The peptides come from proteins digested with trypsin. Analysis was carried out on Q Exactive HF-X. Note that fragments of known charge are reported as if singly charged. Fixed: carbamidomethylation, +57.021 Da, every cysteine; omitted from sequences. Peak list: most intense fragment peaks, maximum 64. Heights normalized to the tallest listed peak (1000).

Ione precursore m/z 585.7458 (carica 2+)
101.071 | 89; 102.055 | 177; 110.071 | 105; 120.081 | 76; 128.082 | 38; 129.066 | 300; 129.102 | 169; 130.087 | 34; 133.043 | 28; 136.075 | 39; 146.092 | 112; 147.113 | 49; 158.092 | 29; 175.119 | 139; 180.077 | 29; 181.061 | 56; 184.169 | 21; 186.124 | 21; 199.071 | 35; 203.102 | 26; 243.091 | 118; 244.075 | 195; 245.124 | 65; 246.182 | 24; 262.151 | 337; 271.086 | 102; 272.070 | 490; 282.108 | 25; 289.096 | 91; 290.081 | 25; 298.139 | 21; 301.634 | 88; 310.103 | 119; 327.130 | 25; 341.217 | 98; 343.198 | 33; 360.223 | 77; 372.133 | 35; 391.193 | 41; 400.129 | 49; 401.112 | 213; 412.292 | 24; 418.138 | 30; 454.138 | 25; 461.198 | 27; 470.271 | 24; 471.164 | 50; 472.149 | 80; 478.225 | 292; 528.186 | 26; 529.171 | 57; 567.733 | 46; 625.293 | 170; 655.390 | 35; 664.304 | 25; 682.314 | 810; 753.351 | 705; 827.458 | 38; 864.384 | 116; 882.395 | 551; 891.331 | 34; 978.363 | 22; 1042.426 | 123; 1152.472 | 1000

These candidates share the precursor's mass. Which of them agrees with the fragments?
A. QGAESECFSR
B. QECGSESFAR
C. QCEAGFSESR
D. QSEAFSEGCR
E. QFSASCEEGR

Selected: C, QCEAGFSESR. Series b and y, matched ions: 3 for A, 4 for B, 11 for C, 2 for D and 2 for E.

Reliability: confident
Assigned peaks: a1 101.071 | E immonium 102.055 | F immonium 120.081 | int AG 129.066 | C(cam) immonium 133.043 | y1-NH3 158.092 | y1 175.119 | y2-NH3 245.124 | y2 262.151 | b2-H2O 271.086 | b2-NH3 272.070 | b2 289.096 | int CE 290.081 | y3 391.193 | b3-H2O 400.129 | b3-NH3 401.112 | b3 418.138 | y4-NH3 461.198 | b4-H2O 471.164 | b4-NH3 472.149 | y4 478.225 | b5-H2O 528.186 | b5-NH3 529.171 | y5 625.293 | y6-H2O 664.304 | y6 682.314 | y7 753.351 | y8-H2O 864.384 | y8 882.395 | b8-H2O 891.331 | b9-H2O 978.363 | y9 1042.426